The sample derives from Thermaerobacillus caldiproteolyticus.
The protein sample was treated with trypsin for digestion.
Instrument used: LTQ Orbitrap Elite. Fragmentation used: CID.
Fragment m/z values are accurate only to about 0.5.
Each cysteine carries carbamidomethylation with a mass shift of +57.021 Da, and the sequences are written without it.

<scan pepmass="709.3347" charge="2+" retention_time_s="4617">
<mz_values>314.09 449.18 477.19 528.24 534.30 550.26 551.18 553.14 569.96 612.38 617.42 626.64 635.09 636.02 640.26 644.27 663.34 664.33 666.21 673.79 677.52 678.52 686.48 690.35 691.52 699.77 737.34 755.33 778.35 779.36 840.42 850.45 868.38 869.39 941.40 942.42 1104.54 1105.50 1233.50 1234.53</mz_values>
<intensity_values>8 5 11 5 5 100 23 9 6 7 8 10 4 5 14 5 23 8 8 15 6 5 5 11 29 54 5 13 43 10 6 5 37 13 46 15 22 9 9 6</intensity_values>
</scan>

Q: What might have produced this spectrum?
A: LAEYYDLPYDR (99%)

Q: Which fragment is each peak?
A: 550.26 is y4, 941.40 is y7, 778.35 is y6, 868.38 is b7, 663.34 is y5, 551.18 is y4 13C, 1104.54 is y8, 942.42 is y7 13C, 640.26 is b5, 755.33 is b6, 869.39 is b7 13C, 477.19 is b4, 779.36 is y6 13C, 1105.50 is y8 13C, 1233.50 is y9, 553.14 is y8^2, 664.33 is y5 13C, 314.09 is b3, 617.42 is y9^2, 612.38 is a5, 840.42 is a7, 1234.53 is y9 13C, 449.18 is a4, 850.45 is b7-18, 737.34 is b6-18